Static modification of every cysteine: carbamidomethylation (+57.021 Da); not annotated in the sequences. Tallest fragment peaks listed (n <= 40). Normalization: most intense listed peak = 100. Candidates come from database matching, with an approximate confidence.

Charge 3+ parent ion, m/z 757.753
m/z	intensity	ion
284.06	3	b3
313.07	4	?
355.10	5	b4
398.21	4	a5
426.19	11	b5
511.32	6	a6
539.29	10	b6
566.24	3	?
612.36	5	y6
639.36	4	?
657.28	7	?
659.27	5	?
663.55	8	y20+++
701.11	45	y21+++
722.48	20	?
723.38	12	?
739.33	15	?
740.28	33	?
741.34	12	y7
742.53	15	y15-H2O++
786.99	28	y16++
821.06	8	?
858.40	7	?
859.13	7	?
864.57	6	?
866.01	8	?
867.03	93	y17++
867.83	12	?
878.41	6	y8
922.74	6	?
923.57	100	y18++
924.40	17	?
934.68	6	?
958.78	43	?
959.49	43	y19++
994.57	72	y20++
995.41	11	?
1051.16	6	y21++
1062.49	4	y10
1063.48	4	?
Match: GLIAAICAGPTALLAHEIGFGSK[Label:2H(4)] (very strong, 99%)
Modifications: a SILAC label on K23
Calculated monoisotopic mass: 2270.2395 Da
Explained intensity: 67%
Bonds covered: 10 of 22
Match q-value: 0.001
From protein: Parkinson disease protein 7 (PARK7, Q99497)
Position in protein: 100-122
Neutral mass: 2270.237 Da
Residues the ladder does not order: G1-L2, A8-L13, L14-A15, I18-K23

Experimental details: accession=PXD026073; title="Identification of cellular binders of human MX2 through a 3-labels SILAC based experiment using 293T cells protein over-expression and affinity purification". Biological source: Homo sapiens. Sample conditions: strain: 293T; material: cell lysate; extract: streptavidin affinity purification. The sample was digested using trypsin. The data come from LTQ Orbitrap Velos. Low-resolution MS/MS; allow 0.5 m/z on fragment masses.